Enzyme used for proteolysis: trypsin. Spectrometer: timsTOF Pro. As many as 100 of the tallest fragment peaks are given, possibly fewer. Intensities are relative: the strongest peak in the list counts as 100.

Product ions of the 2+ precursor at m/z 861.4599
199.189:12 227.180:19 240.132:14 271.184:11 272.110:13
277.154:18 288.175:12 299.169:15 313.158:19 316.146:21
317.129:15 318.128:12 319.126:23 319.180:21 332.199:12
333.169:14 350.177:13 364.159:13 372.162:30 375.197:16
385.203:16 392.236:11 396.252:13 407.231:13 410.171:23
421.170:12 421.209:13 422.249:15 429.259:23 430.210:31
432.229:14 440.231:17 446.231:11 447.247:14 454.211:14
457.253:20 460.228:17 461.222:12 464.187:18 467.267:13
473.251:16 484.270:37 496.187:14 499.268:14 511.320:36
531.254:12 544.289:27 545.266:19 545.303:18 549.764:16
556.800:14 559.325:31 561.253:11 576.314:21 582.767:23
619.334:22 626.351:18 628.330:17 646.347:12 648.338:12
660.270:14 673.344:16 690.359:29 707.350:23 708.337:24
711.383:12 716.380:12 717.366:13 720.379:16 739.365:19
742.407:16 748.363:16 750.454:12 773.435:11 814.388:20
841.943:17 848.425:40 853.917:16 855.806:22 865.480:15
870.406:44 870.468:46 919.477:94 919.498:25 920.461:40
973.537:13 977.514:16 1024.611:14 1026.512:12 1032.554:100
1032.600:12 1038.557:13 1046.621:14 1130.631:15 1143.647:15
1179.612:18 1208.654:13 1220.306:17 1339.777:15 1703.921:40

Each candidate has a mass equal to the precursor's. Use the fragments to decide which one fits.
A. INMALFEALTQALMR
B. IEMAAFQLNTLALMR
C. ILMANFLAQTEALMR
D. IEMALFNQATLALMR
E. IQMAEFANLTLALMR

Answer: C (ILMANFLAQTEALMR). Matches among the b and y ions: 4 for A, 0 for B, 11 for C, 0 for D and 0 for E.

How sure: 0.99
Interpreted peaks:
  1032.554 y(9)
  919.477 y(8)
  848.425 y(7)
  430.210 int. LMAN
  690.359 b(6)
  429.259 b(4)
  619.334 y(5)
  227.180 b(2)
  739.365 y(13)-H2O++
  1179.612 y(10)
  460.228 y(8)++
  720.379 y(6)
  473.251 y(4)-NH3
  748.363 y(13)++
  673.344 b(6)-NH3
  317.129 int. MAN
  332.199 int. FLA